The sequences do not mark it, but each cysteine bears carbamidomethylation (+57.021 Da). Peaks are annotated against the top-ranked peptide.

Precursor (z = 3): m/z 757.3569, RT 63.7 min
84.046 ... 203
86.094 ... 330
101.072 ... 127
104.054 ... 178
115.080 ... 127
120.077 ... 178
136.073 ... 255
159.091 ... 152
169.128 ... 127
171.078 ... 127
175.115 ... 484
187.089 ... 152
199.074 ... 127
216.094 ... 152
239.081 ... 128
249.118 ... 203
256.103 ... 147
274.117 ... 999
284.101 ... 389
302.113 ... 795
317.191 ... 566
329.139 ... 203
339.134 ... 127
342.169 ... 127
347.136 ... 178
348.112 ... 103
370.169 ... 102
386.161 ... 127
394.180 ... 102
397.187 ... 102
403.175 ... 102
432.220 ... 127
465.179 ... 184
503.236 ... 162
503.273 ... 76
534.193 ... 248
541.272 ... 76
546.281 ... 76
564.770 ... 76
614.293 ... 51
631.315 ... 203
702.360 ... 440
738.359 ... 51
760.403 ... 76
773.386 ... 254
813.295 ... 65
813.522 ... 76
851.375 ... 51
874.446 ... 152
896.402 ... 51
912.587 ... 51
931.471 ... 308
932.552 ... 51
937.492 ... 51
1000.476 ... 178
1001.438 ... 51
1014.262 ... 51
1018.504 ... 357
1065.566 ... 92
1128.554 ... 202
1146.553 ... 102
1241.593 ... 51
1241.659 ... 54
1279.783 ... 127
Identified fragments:
m/z 274.117: a2
m/z 302.113: b2
m/z 317.191: y3
m/z 175.115: y1
m/z 702.360: y7
m/z 284.101: b2-18
m/z 1018.504: y11
m/z 86.094: immonium L/I
m/z 931.471: y10
m/z 136.073: immonium Y
m/z 773.386: y8
m/z 534.193: b4-18
m/z 84.046: immonium Q-17
m/z 631.315: y6
m/z 1128.554: y12-18
m/z 465.179: b3
m/z 104.054: immonium M
m/z 347.136: internal MNT
m/z 1000.476: y11-18
m/z 159.091: immonium W
m/z 216.094: internal NT
m/z 874.446: y9
m/z 101.072: immonium Q
m/z 432.220: y4
m/z 1146.553: y12
m/z 503.273: y5
m/z 564.770: y12-18(2+)
m/z 614.293: y6-17
m/z 1241.593: y13-18
m/z 1001.438: y11-17
Candidate: DWYSLMNTIQSGTAAQADAAR
Assignment confidence: 0.99
Could also be: n/a
Elemental formula: C96H148N28O34S; Calculated monoisotopic mass: 2269.0433 Da; Intensity explained: 69%; Cleavages seen: 13 of 20; Measured neutral mass: 2269.049 Da

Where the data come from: enzyme=trypsin.